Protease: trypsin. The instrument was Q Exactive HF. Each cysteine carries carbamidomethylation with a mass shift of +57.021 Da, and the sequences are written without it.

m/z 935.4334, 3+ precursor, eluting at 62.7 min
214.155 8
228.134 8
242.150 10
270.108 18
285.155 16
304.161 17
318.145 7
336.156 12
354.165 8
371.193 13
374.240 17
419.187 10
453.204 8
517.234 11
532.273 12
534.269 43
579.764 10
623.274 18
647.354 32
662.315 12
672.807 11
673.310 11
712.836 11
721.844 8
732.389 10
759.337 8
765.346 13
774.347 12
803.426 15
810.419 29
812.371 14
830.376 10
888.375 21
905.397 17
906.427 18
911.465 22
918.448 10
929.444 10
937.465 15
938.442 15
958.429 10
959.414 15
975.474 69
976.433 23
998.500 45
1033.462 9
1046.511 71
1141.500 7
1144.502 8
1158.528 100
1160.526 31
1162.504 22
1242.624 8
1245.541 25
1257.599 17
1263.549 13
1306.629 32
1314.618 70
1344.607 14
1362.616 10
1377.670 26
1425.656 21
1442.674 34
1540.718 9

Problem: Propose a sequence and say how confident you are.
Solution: QLEYQNEAGETVQGVCSTYLCNIK - 0.99

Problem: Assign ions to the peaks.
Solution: y9 (1158.528), y11 (1314.618), y8 (998.500), y4 (534.269), y12 (1442.674), y5 (647.354), y6 (810.419), b11-18 (1245.541), b8 (976.433), y7 (911.465), b10 (1162.504), b7-17 (888.375), y12-17 (1425.656), y16-17^2+ (906.427), b7 (905.397), y3 (374.240), y10 (1257.599), internal VQG (285.155), b8-17 (959.414), b12-18 (1344.607), b11 (1263.549), b3 (371.193), b5 (662.315), b4-17 (517.234), y12-18^2+ (712.836), y9^2+ (579.764), b12 (1362.616), b2 (242.150), b8-18 (958.429), b9 (1033.462), internal VQ (228.134), b6-17 (759.337), b3-17 (354.165), b10-18 (1144.502), a2 (214.155), y12^2+ (721.844), y9-17 (1141.500)

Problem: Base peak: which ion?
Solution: The ion at m/z 1158.528 is y9, corresponding to the last 9 residues (CSTYLCNIK), charge 1+.

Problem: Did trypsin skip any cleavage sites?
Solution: It has none.